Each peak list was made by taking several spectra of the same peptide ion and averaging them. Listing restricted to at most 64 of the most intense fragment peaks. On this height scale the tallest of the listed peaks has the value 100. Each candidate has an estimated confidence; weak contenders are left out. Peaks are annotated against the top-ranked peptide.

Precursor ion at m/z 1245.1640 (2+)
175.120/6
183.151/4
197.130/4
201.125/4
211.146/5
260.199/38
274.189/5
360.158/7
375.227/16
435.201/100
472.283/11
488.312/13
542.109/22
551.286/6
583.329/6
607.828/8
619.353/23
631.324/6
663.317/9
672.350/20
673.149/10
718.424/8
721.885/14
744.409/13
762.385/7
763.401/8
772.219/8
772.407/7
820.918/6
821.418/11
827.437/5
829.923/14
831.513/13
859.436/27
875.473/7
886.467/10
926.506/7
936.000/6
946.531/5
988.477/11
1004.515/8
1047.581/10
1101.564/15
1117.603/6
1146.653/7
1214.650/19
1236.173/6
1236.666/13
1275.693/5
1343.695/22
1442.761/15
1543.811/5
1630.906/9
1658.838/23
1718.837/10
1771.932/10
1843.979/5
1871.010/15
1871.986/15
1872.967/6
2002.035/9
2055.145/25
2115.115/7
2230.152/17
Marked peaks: 260.199 is y2 | 375.227 is y3 | 488.312 is y4 | 619.353 is y5 | 718.424 is y6 | 831.513 is y7 | 946.531 is y8 | 1047.581 is y9 | 1146.653 is y10 | 1275.693 is y11 | 1630.906 is y14 | 2055.145 is y18 | 435.201 is b3 | 631.324 is b5 | 744.409 is b6 | 859.436 is b7 | 988.477 is b8 | 1101.564 is b9 | 1214.650 is b10 | 607.828 is b10 2+ | 1343.695 is b11 | 672.350 is b11 2+ | 1442.761 is b12 | 721.885 is b12 2+ | 1543.811 is b13 | 772.407 is b13 2+ | 1658.838 is b14 | 829.923 is b14 2+ | 1771.932 is b15 | 886.467 is b15 2+ | 936.000 is b16 2+ | 2002.035 is b17 | 2115.115 is b18 | 2230.152 is b19 | 763.401 is b13-H2O 2+ | 820.918 is b14-H2O 2+ | 1236.173 is p-H2O 2+ | 1236.666 is p-NH3 2+ | 197.130 is PV internal | 201.125 is VT internal | 360.158 is MLD internal | 821.418 is b14-H2O 2+ M+1
Best candidate: RYDPVIDELLEVTDLVMLDLK
Certainty: secure
PTMs: none; Calculated monoisotopic mass: 2488.3135 Da; Bonds covered: 16 of 20; Protein match: Pyruvate formate-lyase 1-activating enzyme (pflA, P0A9N4); Position in protein: 112-132

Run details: The sample was prepared from Escherichia coli. Ions fragmented via HCD.